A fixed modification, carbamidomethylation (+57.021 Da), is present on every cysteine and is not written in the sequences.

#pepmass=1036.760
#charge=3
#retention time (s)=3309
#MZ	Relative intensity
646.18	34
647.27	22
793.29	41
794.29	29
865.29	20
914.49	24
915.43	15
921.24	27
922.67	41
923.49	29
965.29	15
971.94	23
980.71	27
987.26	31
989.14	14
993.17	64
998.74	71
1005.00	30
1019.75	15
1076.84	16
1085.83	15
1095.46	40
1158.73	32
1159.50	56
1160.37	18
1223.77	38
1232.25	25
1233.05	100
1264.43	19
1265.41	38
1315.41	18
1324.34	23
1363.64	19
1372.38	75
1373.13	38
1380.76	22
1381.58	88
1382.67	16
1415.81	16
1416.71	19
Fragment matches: 646.18 y6, 793.29 y7, 921.24 y8, 1264.43 y11, 987.26 y17++, 1223.77 y22++, 998.74 y26+++, 922.67 b16++, 1158.73 b20++, 1324.34 b23++, 1380.76 b24++, 989.14 b18-H3PO4++, 1085.83 b19-NH3++ or b19-H2O++
Peptide: DTYS(ph)DRSGSSS(ph)PDSEITELKFPSISQD
Probability correct: 10%
Other possibilities: DTYSDRSGSS(ph)S(ph)PDSEITELKFPSISQD [10%]; DTYSDRSGSSS(ph)PDS(ph)EITELKFPSISQD [10%]; DTYSDRSGS(ph)SS(ph)PDSEITELKFPSISQD [10%]
The doubt is over which residue is modified.
Neutral mass: 3107.258 Da

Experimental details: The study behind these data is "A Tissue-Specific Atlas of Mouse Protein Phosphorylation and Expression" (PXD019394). The sample was obtained from Mus musculus. Enzyme: trypsin. Recorded with CID fragmentation (instrument: LTQ Orbitrap). MS2 resolution: low (0.5 m/z tolerance).